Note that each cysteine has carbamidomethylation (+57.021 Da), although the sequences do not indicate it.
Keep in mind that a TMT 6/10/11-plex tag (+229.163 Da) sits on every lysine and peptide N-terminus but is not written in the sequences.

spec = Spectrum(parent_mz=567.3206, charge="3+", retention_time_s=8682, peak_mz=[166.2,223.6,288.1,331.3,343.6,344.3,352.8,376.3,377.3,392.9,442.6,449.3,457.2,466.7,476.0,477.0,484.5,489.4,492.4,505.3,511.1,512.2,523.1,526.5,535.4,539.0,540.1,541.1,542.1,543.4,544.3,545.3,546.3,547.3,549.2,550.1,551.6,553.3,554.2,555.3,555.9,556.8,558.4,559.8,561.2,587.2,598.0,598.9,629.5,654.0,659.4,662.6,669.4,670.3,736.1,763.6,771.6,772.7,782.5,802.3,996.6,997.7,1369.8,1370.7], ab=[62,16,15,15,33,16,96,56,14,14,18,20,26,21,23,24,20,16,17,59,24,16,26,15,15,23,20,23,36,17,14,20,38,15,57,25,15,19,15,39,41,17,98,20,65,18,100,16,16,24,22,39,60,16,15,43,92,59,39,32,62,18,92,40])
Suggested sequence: LNLVLVDEEDRR, secure, 99%
PTMs: only the fixed ones
Calculated mass: 1698.9467 Da
Bond coverage: 8 of 11
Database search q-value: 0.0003
Residues the ladder does not order: L1-N2, L3-V4, V6-D7
Annotated peaks: 331.3 y2 +RR | 166.2 y2^2+ | 223.6 y3^2+ +D | 288.1 y4^2+ +E | 352.8 y5^2+ +E | 457.2 b2 +LN | 669.4 b4 +LV | 782.5 b5 +L | 996.6 b7 +VD | 1369.8 b10 +EED | 763.6 b11^2+ +R | 553.3 b3-NH3 | 670.3 b4 M+1 | 997.7 b7 M+1 | 1370.7 b10 M+1

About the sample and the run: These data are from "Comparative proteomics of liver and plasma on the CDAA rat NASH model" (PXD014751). Organism(s): Rattus norvegicus. Sample conditions: strain: Han Wistar (RjHan:WI); time: 12 weeks on diet; diet: CDAA and CSAA animals mixed in one TMT plex. Enzyme: trypsin. The fragmentation method was CID, and the measurements were made on Orbitrap Fusion Lumos. The fragment scans are low resolution (about ±0.5 m/z).